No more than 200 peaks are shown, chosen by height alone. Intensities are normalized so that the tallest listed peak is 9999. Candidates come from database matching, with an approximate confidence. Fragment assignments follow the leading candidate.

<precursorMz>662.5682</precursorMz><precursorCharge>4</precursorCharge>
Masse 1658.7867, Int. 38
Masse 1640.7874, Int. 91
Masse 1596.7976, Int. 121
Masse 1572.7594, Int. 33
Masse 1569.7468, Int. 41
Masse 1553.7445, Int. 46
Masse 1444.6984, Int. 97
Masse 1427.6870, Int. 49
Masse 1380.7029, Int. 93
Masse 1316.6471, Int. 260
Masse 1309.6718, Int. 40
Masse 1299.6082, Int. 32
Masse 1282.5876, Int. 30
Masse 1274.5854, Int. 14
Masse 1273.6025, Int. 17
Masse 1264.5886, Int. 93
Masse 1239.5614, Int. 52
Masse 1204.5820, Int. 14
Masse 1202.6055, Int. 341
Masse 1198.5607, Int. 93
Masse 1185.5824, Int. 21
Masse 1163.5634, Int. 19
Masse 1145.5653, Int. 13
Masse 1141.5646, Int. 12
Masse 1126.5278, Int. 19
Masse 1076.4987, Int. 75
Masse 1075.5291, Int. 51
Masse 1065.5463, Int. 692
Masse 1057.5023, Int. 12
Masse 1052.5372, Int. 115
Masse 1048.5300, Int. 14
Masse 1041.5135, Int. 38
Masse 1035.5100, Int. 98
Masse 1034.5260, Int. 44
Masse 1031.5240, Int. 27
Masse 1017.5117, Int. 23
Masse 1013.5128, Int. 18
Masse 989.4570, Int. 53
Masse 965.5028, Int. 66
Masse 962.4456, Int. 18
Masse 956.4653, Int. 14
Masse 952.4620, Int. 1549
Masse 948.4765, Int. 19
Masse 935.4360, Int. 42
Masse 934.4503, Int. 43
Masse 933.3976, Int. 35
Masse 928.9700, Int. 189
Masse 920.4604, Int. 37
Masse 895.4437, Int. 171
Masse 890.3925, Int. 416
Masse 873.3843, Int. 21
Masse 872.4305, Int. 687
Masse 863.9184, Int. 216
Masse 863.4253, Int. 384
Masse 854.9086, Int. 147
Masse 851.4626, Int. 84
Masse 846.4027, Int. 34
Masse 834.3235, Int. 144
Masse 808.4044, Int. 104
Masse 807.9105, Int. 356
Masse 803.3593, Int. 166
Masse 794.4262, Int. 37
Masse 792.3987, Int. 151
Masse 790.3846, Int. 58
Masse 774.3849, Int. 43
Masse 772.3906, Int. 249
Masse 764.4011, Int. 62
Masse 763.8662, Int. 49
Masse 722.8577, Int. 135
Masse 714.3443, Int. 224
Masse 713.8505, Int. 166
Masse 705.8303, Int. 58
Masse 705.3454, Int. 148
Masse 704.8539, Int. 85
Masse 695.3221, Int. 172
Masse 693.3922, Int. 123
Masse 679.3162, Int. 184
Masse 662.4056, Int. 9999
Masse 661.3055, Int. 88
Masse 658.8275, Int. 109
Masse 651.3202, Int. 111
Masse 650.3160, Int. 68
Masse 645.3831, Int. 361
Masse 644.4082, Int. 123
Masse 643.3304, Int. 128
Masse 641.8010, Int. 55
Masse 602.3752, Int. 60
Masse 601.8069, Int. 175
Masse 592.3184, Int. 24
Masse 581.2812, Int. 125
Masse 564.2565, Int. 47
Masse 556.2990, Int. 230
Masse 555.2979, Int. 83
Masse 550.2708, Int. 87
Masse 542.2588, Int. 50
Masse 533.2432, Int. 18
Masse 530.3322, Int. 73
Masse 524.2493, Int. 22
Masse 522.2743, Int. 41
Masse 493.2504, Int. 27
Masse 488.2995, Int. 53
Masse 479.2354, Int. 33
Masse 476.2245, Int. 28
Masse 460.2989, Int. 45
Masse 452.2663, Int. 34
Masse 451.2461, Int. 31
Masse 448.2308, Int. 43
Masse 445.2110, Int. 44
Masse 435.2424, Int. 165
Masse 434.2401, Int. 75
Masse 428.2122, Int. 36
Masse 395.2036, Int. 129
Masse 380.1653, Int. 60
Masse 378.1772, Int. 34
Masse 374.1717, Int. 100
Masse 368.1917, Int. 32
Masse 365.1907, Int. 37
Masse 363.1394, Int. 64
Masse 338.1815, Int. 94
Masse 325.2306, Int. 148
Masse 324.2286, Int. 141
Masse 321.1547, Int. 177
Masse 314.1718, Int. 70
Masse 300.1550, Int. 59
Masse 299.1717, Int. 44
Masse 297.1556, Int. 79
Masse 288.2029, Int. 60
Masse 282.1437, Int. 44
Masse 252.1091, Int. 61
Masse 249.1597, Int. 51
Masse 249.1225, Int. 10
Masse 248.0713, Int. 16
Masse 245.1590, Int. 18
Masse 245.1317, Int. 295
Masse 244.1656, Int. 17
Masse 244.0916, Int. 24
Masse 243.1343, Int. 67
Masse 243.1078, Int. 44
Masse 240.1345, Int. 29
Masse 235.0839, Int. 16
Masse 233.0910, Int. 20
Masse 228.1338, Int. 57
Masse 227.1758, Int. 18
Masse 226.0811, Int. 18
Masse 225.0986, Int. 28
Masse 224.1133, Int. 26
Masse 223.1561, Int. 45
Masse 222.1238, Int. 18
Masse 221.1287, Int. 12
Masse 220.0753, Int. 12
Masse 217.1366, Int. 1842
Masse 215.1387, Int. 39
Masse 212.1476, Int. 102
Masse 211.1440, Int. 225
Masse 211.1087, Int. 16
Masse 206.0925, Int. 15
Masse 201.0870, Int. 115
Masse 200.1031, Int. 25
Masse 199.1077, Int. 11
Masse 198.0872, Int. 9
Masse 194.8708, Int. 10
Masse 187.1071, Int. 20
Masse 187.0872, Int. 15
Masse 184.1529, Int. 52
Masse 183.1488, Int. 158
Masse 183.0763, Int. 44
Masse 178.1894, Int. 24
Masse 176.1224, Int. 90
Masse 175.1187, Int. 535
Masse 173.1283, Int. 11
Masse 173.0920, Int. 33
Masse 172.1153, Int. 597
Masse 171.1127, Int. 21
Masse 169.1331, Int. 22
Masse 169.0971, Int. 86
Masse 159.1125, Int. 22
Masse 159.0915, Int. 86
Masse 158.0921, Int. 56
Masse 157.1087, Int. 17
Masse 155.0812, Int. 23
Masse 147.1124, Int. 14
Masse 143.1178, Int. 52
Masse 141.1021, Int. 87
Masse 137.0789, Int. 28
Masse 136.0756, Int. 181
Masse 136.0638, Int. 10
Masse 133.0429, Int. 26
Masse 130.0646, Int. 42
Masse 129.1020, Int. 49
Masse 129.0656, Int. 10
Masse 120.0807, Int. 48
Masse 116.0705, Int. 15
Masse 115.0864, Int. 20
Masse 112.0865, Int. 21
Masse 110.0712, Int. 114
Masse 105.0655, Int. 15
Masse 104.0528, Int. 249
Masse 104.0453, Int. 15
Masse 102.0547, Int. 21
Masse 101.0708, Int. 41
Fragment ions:
175.1187 y1
556.2990 y4
643.3304 y5
803.3593 y6
890.3925 y7
989.4570 y8
1076.4987 y9
1239.5614 y10
169.0971 b2
240.1345 b3
368.1917 b4
1198.5607 b12
704.8539 b14^2
1658.7867 b16
157.1087 y1-H2O
158.0921 y1-NH3
222.1238 b3-H2O
1553.7445 b15-H2O
1640.7874 b16-H2O
141.1021 a2
101.0708 imm. Q
110.0712 imm. H
112.0865 imm. R-NH3
120.0807 imm. F
133.0429 imm. C(cam)
136.0756 imm. Y
137.0789 imm. Y iso1
176.1224 y1 iso1
Sequence: APAQFTFSPHGGPIYSVSC(+57.02)SPFHR
Posterior probability: 90%
Modified residues: carbamidomethylation on C19
Formula: C121H171N33O33S
Mass error: -0.0 ppm
Explained intensity: 10%
Bonds covered: 12 of 23
Measured neutral mass: 2646.244 Da
Probably mixed in: KSDDDSWVSNGTYLELR [z=3] - y2 288.2029, y4 530.3322, y5 693.3922, b7 834.3235, y7 851.4626, b8 933.3976, y8 965.5028, y9 1052.5372

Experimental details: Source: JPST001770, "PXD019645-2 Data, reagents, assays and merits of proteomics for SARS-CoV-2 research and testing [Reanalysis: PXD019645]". Proteins were cut into peptides with trypsin. MS used: Orbitrap Fusion Lumos.